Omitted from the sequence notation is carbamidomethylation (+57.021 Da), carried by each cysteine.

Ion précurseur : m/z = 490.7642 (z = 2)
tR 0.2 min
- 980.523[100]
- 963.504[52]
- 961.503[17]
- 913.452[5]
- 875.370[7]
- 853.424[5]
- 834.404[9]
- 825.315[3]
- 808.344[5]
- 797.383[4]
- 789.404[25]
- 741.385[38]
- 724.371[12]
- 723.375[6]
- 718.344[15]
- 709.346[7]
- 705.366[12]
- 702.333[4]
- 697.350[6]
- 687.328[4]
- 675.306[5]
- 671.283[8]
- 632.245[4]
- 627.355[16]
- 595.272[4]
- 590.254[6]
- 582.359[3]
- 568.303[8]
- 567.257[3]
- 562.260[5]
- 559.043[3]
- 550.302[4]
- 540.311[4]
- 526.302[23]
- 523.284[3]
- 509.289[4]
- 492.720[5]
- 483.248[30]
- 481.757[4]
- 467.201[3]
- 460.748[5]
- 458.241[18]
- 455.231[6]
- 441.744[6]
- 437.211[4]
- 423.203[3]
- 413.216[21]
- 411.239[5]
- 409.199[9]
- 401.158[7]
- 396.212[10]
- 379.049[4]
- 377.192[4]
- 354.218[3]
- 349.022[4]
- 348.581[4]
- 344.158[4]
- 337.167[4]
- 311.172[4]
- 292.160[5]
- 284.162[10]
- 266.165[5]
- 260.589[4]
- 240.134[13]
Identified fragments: y3 at 413.216, y4 at 526.302, y5 at 627.355, y6 at 741.385, b2 at 240.134, b4 at 455.231, b5 at 568.303, b6 at 697.350, b7 at 834.404, y6-H2O at 723.375, y6-NH3 at 724.371, b4-H2O at 437.211, b5-H2O at 550.302, b7-NH3 2+ at 409.199, a5 at 540.311, precursor-H2O 2+ at 481.757
Proposed sequence: (-17.03)-QKNTIEHK, secure
Modifications: cyclisation to pyroglutamate on the N-terminus
Formula: C42H69N13O14
Monoisotopic mass: 979.5087 Da
Mass error: +5.2 ppm
Intensity explained: 28%
Protein: S-adenosylmethionine:tRNA ribosyltransferase-isomerase (queA, A5FMM5)
Taxon: Flavobacterium johnsoniae
Precursor neutral mass: 979.514 Da

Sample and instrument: The sample is from Flavobacterium johnsoniae. Outer membrane fractions of Flavobacterium johnsoniae wild type and lolA1 or lolB1 deletion strains grown in rich CYE medium were compared by label-free proteomics. The aim was to see which outer membrane proteins and lipoproteins, especially gliding and Type IX secretion components, depend on LolA1 and LolB1. Protease for the digest: trypsin. Acquisition instrument: timsTOF Pro.